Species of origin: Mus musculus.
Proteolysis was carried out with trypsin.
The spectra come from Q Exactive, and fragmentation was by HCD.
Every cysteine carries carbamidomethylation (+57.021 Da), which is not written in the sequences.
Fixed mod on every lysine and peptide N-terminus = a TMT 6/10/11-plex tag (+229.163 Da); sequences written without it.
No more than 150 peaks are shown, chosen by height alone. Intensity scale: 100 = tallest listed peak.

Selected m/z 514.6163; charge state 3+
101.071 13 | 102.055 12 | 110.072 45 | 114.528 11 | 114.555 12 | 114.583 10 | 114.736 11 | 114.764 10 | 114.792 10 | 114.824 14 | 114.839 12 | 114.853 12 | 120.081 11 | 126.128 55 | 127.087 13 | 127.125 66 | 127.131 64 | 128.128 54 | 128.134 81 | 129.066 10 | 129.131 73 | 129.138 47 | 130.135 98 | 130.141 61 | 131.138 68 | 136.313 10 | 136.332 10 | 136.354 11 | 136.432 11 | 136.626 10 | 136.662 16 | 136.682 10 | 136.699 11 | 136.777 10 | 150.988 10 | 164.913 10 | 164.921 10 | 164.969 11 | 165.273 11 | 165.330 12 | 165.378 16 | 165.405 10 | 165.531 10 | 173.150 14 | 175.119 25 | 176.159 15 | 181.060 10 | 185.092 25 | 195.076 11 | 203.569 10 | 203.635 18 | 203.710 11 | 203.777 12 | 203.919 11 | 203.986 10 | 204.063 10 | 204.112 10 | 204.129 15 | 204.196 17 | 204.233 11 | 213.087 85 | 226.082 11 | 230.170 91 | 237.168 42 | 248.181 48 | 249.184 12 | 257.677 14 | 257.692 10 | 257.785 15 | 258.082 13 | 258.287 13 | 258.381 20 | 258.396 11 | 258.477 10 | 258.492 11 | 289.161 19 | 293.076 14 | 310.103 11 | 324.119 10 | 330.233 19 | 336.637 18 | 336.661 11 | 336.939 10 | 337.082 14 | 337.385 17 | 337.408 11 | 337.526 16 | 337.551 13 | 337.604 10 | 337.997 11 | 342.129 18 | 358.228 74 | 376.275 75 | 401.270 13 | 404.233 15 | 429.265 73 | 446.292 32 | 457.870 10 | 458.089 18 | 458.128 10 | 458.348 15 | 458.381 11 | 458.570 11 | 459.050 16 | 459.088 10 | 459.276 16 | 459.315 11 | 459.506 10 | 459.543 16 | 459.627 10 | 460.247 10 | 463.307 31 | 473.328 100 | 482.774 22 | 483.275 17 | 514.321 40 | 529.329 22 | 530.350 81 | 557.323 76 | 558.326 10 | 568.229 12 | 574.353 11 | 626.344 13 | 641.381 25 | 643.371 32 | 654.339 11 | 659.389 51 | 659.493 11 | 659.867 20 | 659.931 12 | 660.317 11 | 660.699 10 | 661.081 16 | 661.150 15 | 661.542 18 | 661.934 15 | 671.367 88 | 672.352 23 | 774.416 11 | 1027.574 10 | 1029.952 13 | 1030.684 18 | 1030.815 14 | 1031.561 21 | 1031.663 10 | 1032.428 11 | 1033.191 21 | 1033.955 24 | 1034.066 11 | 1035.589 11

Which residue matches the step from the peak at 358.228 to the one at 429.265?
The gap equals 71.037 and corresponds to alanine (A), which has a residue mass of 71.037.

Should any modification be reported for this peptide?
No, none.

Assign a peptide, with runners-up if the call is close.
QAQNPDEGPK
Reliability: very high, 99%

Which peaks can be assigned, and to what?
y2 473.328
reporter ion 130.135
cleaved tag 230.170
b4 671.367
y3 530.350
reporter ion 128.134
b3 557.323
y1 376.275
b1 358.228
b2 429.265
reporter ion 129.131
reporter ion 131.138
reporter ion 127.125
reporter ion 127.131
reporter ion 130.141
reporter ion 126.128
reporter ion 128.128
y4 659.389
reporter ion 129.138
y2^2+ 237.168
a4 643.371
y4-18 641.381
a3 529.329
a1 330.233
internal PDE 342.129
a2 401.270
imm. Q 101.071
imm. E 102.055
b4-17 654.339
y5 774.416
b3 13C 558.326
internal PDE-18 324.119

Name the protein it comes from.
Adaptin ear-binding coat-associated protein 2 (Necap2, Q9D1J1), residues 138 to 147.

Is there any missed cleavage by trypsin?
The peptide contains none.